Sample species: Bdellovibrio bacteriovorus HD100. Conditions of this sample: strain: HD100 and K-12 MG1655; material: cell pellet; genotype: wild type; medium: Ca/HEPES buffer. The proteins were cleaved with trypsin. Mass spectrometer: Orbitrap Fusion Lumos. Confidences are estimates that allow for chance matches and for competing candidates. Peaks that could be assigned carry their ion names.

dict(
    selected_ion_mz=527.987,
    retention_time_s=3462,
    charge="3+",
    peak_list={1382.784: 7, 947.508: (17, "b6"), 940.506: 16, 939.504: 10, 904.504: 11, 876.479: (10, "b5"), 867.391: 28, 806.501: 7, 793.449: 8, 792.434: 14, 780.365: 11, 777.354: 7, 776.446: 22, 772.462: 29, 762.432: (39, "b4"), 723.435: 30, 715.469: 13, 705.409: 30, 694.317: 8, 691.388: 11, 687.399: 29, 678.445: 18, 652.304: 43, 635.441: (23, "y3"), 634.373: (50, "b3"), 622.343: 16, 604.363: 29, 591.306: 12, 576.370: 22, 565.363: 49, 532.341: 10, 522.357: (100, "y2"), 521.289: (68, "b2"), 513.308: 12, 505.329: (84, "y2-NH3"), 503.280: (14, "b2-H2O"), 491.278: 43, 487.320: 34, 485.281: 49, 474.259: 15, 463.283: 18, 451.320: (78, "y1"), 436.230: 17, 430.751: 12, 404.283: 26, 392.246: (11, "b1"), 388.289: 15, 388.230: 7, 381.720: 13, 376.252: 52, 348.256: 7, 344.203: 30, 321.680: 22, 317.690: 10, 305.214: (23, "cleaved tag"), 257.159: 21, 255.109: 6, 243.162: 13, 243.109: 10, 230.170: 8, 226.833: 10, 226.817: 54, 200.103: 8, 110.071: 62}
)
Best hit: (tmtpro)-SELQNAIAK(tmtpro)
Confidence: 0.99
Mods: a TMTpro tag on the N-terminus and a TMTpro tag on K9
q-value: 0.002
Protein match: ABC-type transport system, permease component (Bd0342, Q6MQW1)
Protein positions: 689-697
Neutral mass: 1580.939 Da
Order not fixed by the main ion series: none
Probably co-isolated: (tmtpro)-ASIFHIEGDPDHPVNR, charge 4, m/z 527.78; its peaks: y3 388.23; b2 463.28; y4 485.28; b3 576.37; y5 622.34; b4 723.44